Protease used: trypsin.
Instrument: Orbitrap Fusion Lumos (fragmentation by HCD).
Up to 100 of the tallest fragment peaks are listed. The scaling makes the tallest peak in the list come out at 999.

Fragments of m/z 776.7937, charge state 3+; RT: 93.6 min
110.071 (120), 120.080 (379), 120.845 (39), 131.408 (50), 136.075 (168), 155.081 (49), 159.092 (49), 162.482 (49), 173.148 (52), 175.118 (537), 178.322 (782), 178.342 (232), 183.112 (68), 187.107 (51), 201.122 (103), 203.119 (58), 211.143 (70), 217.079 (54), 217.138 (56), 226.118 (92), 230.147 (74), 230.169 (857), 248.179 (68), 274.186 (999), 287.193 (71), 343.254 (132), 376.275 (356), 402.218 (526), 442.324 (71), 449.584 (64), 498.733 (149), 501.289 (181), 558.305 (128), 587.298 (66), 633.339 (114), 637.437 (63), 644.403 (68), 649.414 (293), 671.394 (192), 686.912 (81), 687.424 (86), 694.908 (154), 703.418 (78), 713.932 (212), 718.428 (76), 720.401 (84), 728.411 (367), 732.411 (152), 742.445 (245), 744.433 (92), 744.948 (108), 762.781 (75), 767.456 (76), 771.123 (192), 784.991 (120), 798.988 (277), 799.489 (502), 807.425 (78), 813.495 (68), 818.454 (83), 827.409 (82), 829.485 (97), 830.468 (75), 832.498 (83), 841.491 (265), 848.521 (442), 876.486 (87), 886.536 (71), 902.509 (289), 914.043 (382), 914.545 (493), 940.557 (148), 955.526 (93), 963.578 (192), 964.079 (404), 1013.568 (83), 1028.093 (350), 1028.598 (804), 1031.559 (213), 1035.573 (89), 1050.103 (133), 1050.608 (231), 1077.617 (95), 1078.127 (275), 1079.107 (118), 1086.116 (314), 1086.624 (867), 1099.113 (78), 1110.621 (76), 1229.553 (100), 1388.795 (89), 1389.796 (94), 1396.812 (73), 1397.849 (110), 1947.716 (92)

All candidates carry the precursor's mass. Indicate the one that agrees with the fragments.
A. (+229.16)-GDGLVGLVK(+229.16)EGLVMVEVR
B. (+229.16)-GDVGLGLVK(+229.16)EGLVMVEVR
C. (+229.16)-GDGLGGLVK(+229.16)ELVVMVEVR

Choose B, (+229.16)-GDVGLGLVK(+229.16)EGLVMVEVR. Matches among the b and y ions: 26 for A, 29 for B and 13 for C.

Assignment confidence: 99%
Peak identities:
  175.118 y1
  230.169 cleaved tag
  274.186 y2
  287.193 b1
  402.218 b2
  501.289 b3
  558.305 b4
  633.339 y5
  649.414 b9++
  671.394 b5
  694.908 y10++
  713.932 b10++
  728.411 b6
  732.411 y6
  742.445 b11++
  744.433 y11++
  771.123 precursor-NH3+++
  798.988 b12++
  799.489 b12++ iso1
  813.495 a7
  829.485 y13++
  841.491 b7
  848.521 b13++
  902.509 y8
  914.043 b14++
  914.545 y15++
  940.557 b8
  963.578 b15++
  964.079 y16++
  1028.093 b16++
  1028.598 b16++ iso1
  1031.559 y9
  1077.617 b17++
  1388.795 y10
  1389.796 y10 iso1